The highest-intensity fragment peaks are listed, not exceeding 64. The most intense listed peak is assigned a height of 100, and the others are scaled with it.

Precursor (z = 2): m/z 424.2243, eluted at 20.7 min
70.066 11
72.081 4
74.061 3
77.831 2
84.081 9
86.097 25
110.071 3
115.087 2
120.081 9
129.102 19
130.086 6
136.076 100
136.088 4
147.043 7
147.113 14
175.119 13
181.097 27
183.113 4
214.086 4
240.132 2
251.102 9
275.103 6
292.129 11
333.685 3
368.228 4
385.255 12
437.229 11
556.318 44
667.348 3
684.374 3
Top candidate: YQGNPLR
Estimated confidence: 98%
Could also be: nothing close
Monoisotopic mass: 846.4348 Da
Precursor mass error: -0.9 ppm
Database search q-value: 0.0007
Protein's organism: Homo sapiens
Observed mass: 846.434 Da
Peak annotations: 70.066 is imm(P), 86.097 is imm(L/I), 136.076 is imm(Y), 175.119 is y1, 275.103 is b2-NH3, 292.129 is b2, 368.228 is y3-NH3, 385.255 is y3, 556.318 is y5, 667.348 is y6-NH3, 684.374 is y6

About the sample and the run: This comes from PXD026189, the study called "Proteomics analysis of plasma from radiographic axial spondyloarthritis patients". Species of origin: Homo sapiens. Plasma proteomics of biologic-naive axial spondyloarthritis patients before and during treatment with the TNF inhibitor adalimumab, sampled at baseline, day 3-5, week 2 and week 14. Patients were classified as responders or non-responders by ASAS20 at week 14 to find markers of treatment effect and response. Experimental condition: material: depleted plasma; time: baseline; treatment: none (pre-treatment); clinical group: axial spondyloarthritis, non-responder. The protein sample was treated with trypsin for digestion. These spectra were measured on Q Exactive HF.